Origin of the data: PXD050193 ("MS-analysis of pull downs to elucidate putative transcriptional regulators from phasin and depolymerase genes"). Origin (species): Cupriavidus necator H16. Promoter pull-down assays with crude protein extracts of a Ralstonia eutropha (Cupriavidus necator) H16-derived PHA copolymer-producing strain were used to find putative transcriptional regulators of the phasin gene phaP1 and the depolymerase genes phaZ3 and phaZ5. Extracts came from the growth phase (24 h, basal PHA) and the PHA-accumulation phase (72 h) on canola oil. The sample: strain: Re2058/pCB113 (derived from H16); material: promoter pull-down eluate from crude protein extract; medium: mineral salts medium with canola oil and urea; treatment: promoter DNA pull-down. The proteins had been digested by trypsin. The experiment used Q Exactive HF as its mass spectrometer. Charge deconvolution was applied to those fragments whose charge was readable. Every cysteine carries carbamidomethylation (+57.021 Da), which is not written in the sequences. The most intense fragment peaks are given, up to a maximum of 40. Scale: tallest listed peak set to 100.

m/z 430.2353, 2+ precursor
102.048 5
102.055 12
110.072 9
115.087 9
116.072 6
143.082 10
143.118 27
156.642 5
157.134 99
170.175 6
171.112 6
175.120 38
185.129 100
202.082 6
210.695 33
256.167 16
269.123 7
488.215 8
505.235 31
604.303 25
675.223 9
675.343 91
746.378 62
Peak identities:
175.120 → y1 +R
505.235 → y4 +NSE
604.303 → y5 +V
675.343 → y6 +A
746.378 → y7 +A
185.129 → b2 +IA
256.167 → b3 +A
488.215 → y4-NH3
157.134 → a2
115.087 → int(AA-CO)
143.082 → int(AA)
143.118 → int(AV-CO)
171.112 → int(AV)
202.082 → int(NS)
102.055 → imm E
Top candidate: IAAVNSER
Match confidence: almost certain, 99%
Other possibilities: nothing close
Modified residues: none | Molecular formula: C35H62N12O13 | Error: +0.1 ppm | Matched intensity: 87% | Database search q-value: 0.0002 | From protein: Hypothetical outer membrane protein (H16_A2046, Q0KA25) | Position in protein: 34-41 | Precursor neutral mass: 858.456 Da